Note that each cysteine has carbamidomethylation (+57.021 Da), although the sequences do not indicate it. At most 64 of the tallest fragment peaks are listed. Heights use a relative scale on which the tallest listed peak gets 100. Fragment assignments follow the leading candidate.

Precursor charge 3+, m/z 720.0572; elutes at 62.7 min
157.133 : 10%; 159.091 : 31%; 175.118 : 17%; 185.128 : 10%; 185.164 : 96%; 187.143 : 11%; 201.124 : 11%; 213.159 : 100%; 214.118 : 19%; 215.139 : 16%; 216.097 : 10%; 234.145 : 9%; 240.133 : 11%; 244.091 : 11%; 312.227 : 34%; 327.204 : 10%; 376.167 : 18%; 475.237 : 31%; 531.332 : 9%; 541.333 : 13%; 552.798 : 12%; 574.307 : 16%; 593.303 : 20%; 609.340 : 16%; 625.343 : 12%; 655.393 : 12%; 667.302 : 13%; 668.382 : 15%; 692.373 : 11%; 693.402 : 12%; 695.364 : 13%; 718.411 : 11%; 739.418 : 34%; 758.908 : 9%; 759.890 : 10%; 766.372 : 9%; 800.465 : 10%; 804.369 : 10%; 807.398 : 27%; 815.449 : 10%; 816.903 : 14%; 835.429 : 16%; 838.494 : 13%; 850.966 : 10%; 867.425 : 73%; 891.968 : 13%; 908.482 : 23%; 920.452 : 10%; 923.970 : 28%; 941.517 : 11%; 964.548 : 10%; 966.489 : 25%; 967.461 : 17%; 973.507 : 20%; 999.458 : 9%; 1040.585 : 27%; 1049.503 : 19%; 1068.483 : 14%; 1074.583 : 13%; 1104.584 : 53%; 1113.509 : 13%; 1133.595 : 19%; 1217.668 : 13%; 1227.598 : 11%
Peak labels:
234.145 → y2 +SK
541.333 → y5 +PPL
1104.584 → y9
552.798 → y9 2+
1217.668 → y10 +L
609.340 → y10 2+
695.364 → y12 2+ +GD
759.890 → y13 2+ +E
816.903 → y14 2+ +N
867.425 → y15 2+ +T
923.970 → y16 2+ +I
973.507 → y17 2+ +V
213.159 → b2 +VL
312.227 → b3 +V
1040.585 → y9-CH4SO
835.429 → y15-CH4SO 2+
891.968 → y16-CH4SO 2+
185.164 → a2
187.143 → internal-IT-CO
201.124 → internal-LS
215.139 → internal-IT
216.097 → internal-TN
244.091 → internal-NE
Possible sequences: {"VLVITNEGDLPYM[Oxidation]RPPLSK": 0.99}
Modifications: oxidation on M13; Molecular formula: C97H160N24O29S; Precursor error: -0.3 ppm; Cleavages seen: 10 of 18; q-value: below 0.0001; Residues whose order the peaks leave open: V1-L2, G8-D9, P11-R14, P15-L17, S18-K19
Probable second peptide in the scan: VNLM[Oxidation]VTVVDYDR [z=2] - y1 175.118, b2 214.118, b3 327.204, y5 667.302, y6 766.372, y8 966.489

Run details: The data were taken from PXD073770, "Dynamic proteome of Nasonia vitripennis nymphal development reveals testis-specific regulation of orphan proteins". organism=Nasonia vitripennis. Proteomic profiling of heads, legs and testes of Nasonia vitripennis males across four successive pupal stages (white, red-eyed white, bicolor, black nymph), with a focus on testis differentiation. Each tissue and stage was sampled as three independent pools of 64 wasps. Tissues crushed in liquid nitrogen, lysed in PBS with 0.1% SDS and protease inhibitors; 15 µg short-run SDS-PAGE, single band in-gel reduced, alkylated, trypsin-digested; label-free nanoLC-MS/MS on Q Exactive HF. enzyme=trypsin. Measurements were performed with Q Exactive HF as the instrument.